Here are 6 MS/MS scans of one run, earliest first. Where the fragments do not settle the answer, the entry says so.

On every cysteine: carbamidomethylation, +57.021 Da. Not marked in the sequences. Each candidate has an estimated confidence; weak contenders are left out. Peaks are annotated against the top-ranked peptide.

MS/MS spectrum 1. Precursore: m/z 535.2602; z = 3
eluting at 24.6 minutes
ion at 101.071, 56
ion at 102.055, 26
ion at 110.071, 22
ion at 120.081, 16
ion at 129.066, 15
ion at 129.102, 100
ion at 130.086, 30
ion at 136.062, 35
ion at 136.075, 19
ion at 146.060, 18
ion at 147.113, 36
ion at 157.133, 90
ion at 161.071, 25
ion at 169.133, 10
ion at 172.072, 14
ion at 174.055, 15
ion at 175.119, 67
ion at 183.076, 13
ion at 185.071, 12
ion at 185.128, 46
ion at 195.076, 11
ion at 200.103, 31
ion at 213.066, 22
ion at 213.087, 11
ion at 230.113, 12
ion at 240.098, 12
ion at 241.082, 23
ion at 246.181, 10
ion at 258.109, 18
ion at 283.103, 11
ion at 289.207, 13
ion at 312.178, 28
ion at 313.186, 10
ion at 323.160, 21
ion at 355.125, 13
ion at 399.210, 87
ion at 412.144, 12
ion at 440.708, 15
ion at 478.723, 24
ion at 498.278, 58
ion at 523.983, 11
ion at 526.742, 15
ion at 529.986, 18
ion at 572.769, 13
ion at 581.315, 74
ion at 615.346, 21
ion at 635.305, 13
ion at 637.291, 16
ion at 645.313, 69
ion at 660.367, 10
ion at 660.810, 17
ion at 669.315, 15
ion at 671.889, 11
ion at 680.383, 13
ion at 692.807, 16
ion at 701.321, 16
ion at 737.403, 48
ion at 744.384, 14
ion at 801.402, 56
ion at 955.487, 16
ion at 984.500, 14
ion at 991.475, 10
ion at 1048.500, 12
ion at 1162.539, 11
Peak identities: 175.119: y1+, 312.178: y2+, 399.210: y3+, 498.278: y4+, 645.313: y5+, 323.160: y5++, 744.384: y6+, 801.402: y7+, 991.475: y8+, 1048.500: y9+, 1162.539: y10+, 185.128: b2+, 313.186: b3+, 581.315: y5-CH4SO+, 680.383: y6-CH4SO+, 737.403: y7-CH4SO+, 984.500: y9-CH4SO+, 572.769: y10-H2O++, 637.291: y11-H2O++, 701.321: y12-H2O++, 157.133: a2+, 101.071: immonium Q, 102.055: immonium E, 110.071: immonium H
Leading candidate: LAQENGW(+3.99)GVM(+15.99)VSHR (prob. 90%)

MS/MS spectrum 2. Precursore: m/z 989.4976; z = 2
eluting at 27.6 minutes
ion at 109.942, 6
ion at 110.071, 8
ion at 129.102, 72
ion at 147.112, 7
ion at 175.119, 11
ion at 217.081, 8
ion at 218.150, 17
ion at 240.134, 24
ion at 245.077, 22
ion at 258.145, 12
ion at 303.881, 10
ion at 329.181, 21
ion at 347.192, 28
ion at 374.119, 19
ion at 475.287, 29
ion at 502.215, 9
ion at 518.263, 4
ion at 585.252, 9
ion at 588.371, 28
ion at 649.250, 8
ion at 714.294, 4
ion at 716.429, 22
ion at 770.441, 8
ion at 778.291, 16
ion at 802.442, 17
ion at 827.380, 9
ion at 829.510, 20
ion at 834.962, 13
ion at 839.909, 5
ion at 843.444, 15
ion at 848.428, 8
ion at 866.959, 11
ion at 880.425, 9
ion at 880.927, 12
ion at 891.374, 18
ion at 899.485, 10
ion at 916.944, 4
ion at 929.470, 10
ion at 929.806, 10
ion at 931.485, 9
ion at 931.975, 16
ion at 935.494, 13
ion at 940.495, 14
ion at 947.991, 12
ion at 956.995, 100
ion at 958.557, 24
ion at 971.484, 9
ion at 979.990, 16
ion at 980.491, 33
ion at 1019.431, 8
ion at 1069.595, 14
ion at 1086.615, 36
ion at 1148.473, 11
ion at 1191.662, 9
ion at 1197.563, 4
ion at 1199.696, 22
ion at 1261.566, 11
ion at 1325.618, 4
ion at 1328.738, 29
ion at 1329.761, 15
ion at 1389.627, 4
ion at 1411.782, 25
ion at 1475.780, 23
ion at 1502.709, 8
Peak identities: 147.112: y1+, 218.150: y2+, 347.192: y3+, 475.287: y4+, 588.371: y5+, 716.429: y6+, 829.510: y7+, 958.557: y8+, 1086.615: y9+, 1199.696: y10+, 1328.738: y11+, 1475.780: y12+, 802.442: y13++, 866.959: y14++, 931.485: y15++, 245.077: b2+, 374.119: b3+, 502.215: b4+, 649.250: b5+, 778.291: b6+, 891.374: b7+, 1019.431: b8+, 1148.473: b9+, 1261.566: b10+, 1389.627: b11+, 1502.709: b12+, 880.425: b14++, 129.102: y1-H2O+, 329.181: y3-H2O+, 1069.595: y9-NH3+, 1411.782: y12-CH4SO+, 770.441: y13-CH4SO++, 834.962: y14-CH4SO++, 899.485: y15-CH4SO++, 585.252: b5-CH4SO+, 714.294: b6-CH4SO+, 827.380: b7-CH4SO+, 1197.563: b10-CH4SO+, 1325.618: b11-CH4SO+, 217.081: a2+, 956.995: p-CH4SO++, 979.990: p-H2O++, 980.491: p-NH3++, 240.134: int EK-H2O, 258.145: int EK, 518.263: int KM(+15.99)EL, 880.927: b14++ isotope
Leading candidate: DEEKM(+15.99)ELQEIQLKEAK as its M+1 isotope (prob. 50%); else DEEKM(+15.99)EIQEIQLKEAK as its M+1 isotope (prob. 50%)

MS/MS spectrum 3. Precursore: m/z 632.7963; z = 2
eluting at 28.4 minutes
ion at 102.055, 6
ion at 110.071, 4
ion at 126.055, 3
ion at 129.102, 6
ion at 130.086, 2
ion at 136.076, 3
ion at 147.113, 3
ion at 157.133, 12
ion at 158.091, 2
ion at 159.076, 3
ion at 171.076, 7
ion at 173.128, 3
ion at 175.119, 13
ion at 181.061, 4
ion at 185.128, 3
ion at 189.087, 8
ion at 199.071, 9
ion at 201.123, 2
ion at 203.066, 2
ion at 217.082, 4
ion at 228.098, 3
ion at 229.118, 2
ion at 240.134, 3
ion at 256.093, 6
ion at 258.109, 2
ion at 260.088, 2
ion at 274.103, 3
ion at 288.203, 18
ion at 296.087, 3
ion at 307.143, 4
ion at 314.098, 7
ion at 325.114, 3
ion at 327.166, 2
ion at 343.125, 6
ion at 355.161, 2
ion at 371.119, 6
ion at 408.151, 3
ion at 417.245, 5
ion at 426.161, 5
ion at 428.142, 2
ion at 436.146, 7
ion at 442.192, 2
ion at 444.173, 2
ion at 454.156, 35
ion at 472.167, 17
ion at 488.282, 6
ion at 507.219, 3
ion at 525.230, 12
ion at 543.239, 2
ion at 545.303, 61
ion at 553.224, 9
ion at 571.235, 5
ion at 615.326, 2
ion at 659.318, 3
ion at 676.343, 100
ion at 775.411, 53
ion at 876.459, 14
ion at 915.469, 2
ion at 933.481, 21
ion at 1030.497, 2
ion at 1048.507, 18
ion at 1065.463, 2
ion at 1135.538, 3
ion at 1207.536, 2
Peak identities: 175.119: y1+, 288.203: y2+, 417.245: y3+, 488.282: y4+, 545.303: y5+, 676.343: y6+, 775.411: y7+, 876.459: y8+, 933.481: y9+, 1048.507: y10+, 1135.538: y11+, 217.082: b2+, 158.091: y1-NH3+, 659.318: y6-NH3+, 915.469: y9-H2O+, 1030.497: y10-H2O+, 199.071: b2-H2O+, 314.098: b3-H2O+, 371.119: b4-H2O+, 472.167: b5-H2O+, 571.235: b6-H2O+, 102.055: a1+, 189.087: a2+, 159.076: int GT, 173.128: int TV-CO, 201.123: int TV, 203.066: int SN(+0.98), 256.093: int N(+0.98)GT-H2O, 258.109: int GAE, 260.088: int SN(+0.98)G, 274.103: int N(+0.98)GT
Leading candidate: ESN(+0.98)GTVMGAELR (prob. 99%)

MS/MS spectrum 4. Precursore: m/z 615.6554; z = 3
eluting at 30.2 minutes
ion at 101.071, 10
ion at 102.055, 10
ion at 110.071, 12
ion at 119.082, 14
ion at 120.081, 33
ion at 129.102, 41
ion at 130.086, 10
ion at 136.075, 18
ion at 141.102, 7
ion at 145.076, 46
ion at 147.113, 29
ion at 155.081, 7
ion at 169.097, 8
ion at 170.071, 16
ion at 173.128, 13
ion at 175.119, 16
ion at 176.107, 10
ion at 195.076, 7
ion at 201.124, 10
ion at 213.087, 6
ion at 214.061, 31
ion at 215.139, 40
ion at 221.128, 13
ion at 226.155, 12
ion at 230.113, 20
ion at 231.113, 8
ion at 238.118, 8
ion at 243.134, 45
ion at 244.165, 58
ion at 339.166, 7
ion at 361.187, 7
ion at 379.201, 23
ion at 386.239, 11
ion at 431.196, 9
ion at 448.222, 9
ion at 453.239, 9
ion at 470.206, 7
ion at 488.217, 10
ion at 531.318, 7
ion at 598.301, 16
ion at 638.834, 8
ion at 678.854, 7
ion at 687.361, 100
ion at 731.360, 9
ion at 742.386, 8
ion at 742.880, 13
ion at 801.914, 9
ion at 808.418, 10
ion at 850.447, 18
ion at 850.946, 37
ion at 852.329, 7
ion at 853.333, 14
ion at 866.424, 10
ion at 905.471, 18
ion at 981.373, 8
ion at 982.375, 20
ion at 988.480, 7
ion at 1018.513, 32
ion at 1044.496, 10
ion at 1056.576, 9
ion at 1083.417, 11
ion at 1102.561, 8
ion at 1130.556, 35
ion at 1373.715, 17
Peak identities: 147.113: y1+, 244.165: y2+, 386.239: y4+, 1056.576: y10+, 638.834: y12++, 1373.715: y13+, 687.361: y13++, 801.914: y15++, 243.134: b2+, 129.102: y1-H2O+, 130.086: y1-NH3+, 226.155: y2-H2O+, 678.854: y13-NH3++, 742.386: y14-H2O++, 742.880: y14-NH3++, 215.139: a2+, 101.071: immonium Q, 136.075: immonium Y
Leading candidate: IQ(+0.98)TQPGYANTLRDAAPK (prob. 98%)

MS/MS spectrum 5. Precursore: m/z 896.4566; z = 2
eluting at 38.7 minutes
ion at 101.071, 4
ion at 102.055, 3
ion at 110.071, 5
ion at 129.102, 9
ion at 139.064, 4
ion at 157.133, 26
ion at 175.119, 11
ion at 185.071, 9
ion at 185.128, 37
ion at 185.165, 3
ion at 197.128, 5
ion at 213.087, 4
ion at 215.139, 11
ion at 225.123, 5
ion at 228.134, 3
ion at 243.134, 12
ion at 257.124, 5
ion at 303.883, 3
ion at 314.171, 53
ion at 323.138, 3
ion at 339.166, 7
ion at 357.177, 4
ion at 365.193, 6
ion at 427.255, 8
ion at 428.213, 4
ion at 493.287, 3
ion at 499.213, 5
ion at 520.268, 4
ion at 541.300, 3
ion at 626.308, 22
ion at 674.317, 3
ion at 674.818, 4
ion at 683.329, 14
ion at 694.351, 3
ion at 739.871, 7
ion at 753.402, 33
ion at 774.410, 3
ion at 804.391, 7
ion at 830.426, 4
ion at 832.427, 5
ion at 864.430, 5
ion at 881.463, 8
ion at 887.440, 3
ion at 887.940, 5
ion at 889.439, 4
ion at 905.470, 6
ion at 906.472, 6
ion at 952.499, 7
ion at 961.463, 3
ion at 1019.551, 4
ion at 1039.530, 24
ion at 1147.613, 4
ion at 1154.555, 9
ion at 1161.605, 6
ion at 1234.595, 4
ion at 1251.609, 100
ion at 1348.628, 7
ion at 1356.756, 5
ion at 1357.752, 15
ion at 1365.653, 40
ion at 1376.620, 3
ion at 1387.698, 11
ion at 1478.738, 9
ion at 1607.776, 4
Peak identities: 175.119: y1+, 365.193: y2+, 493.287: y3+, 753.402: y5+, 881.463: y6+, 952.499: y7+, 1039.530: y8+, 520.268: y8++, 1154.555: y9+, 1251.609: y10+, 626.308: y10++, 1365.653: y11+, 683.329: y11++, 1478.738: y12+, 739.871: y12++, 1607.776: y13+, 804.391: y13++, 185.128: b2+, 314.171: b3+, 427.255: b4+, 541.300: b5+, 864.430: y6-NH3+, 1348.628: y11-NH3+, 674.818: y11-NH3++, 157.133: a2+, 887.440: p-H2O++, 887.940: p-NH3++, 213.087: int PD, 215.139: int IE-CO, 225.123: int IE-H2O, 228.134: int IN, 243.134: int IE, 339.166: int EIN-H2O, 357.177: int EIN, 499.213: int PDSAQ, 101.071: immonium Q, 102.055: immonium E
Leading candidate: AIEINPDSAQPYKW(+3.99)R (prob. 90%)

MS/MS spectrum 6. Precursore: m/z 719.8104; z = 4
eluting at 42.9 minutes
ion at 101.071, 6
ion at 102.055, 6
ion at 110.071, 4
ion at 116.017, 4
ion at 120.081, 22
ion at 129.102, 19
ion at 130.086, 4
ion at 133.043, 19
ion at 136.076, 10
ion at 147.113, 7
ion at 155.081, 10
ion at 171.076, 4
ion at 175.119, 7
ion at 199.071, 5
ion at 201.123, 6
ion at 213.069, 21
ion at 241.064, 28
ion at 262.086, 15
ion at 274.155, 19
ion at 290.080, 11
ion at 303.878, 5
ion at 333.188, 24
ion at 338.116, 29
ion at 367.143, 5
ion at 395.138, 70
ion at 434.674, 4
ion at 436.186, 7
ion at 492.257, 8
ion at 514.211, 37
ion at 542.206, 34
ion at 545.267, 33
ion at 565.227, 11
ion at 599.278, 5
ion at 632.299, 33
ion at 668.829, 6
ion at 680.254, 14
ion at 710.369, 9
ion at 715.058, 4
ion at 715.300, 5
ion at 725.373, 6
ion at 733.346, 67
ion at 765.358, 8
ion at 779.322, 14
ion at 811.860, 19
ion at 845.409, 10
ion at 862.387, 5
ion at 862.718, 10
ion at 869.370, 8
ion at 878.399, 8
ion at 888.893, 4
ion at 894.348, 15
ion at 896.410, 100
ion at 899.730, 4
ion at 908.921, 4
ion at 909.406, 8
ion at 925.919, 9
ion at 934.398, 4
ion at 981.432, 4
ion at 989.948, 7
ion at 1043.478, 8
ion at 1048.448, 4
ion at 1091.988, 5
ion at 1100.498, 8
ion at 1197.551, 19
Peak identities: 147.113: y1+, 436.186: y3+, 565.227: y4+, 680.254: y5+, 779.322: y6+, 894.348: y7+, 811.860: y13++, 869.370: y14++, 925.919: y15++, 989.948: y16++, 1091.988: y18++, 862.387: y21+++, 290.080: b2+, 934.398: b15++, 1048.448: b17++, 129.102: y1-H2O+, 130.086: y1-NH3+, 981.432: y16-NH3++, 338.116: b5-NH3++, 133.043: a1+, 262.086: a2+, 715.058: p-NH3++++, 101.071: immonium Q, 102.055: immonium E, 120.081: immonium F, 862.718: y21+++ isotope
Leading candidate: CECNKGFQLDLRGECIDVDECEK as its M+2 isotope (prob. 99%)

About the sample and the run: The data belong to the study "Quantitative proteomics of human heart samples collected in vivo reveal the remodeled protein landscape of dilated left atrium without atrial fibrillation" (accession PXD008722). The specimen is from Homo sapiens. The sample: material: right atrium biopsy; clinical group: mitral valve regurgitation; fraction: 10. Digestion protease: trypsin. MS2 spectra: HCD, acquired on Q Exactive.